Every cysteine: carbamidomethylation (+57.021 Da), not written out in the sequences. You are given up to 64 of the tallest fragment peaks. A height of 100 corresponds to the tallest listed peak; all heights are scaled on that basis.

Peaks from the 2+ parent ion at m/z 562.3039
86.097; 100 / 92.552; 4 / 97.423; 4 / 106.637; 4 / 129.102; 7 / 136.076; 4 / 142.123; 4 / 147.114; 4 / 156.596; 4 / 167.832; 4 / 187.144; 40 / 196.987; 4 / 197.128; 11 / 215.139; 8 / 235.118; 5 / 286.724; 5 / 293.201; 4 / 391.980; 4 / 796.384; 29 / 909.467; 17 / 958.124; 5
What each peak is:
147.11	y1
796.38	y7
909.47	y8
215.14	b2
129.10	y1-H2O
197.13	b2-H2O
187.14	a2
86.10	immonium L/I
136.08	immonium Y
Putative IDs:
* LTISGENYVK (confidence 90%)
Elemental formula: C50H82N12O17
Precursor error: +1.0 ppm
Intensity explained: 81%
Bond coverage: 3 of 9
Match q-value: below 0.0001
Stretches of unproven order: L1-T2, S4-V9

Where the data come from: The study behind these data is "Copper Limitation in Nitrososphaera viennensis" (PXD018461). The sample was obtained from Nitrososphaera viennensis EN76. Conditions of this sample: strain: EN76; material: cells; treatment: copper limitation (TETA chelator); time: 13 days; extract: TRIzol protein extract. The protein sample was treated with trypsin for digestion. Acquired on Q Exactive Plus. The software merged each recognised isotope cluster into one peak at charge 1.